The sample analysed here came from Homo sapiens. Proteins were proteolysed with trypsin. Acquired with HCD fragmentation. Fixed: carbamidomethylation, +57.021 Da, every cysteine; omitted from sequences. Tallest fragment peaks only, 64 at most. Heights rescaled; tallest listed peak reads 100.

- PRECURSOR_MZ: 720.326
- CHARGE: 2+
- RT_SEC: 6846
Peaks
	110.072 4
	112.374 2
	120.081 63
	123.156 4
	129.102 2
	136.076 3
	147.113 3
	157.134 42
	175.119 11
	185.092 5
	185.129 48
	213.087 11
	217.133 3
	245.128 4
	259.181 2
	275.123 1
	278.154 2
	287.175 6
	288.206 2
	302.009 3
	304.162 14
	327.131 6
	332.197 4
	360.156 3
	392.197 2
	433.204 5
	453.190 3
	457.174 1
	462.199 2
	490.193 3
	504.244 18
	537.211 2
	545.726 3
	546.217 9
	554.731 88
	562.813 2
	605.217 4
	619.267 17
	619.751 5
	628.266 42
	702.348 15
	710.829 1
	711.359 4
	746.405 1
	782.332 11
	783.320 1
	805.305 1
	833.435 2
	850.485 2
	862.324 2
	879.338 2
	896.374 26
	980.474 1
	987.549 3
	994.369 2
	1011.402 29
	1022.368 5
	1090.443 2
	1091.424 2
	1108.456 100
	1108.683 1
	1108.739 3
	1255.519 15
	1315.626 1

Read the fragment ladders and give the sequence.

For the precursor at m/z 720.326 in charge state 2+, the neutral mass is 1438.637 Da.

y series from the C-terminal end, starting value H2O + H+ (19.018):
y1 175.119: +156.101 = R
y2 304.162: +129.043 = E
y3 433.204: +129.042 = E
y4 504.244: +71.040 = A
y5 619.267: +115.023 = D
y6 782.332: +163.065 = Y
y7 896.374: +114.042 = N
y8 1011.402: +115.028 = D
y9 1108.456: +97.054 = P
y10 1255.519: +147.063 = F
Whole peptide (MH+) minus the last y ion: 184.13 = a gap that could be A + L/I

b series read N-terminus first; origin at a proton (1.007):
b2 185.129: +184.122 = a gap that could be A + L/I
b3 332.197: +147.068 = F

That gives [184.122]FPDNYDAEER; these steps do not settle the rest.

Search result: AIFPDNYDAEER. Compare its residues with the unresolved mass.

The gap of 184.122 is AI, calculated 184.121.
Peptide mass: 1438.636 Da (calculated).

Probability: 99%
Fragment annotation: F immonium (120.081), Y immonium (136.076), a(2) (157.134), y(1) (175.119), internal PD-28 (185.092), b(2) (185.129), internal PD (213.087), internal FP-28 (217.133), internal FP (245.128), y(2) (304.162), internal PDN (327.131), b(3) (332.197), internal FPD (360.156), y(3) (433.204), internal PDNY (490.193), y(4) (504.244), y(9)-18^2 (545.726), y(9)-17^2 (546.217), y(9)^2 (554.731), internal PDNYD (605.217), y(5) (619.267), y(10)-17^2 (619.751), y(10)^2 (628.266), y(6) (782.332), y(7) (896.374), y(8)-17 (994.369), y(8) (1011.402), y(9)-18 (1090.443), y(9)-17 (1091.424), y(9) (1108.456), y(10) (1255.519)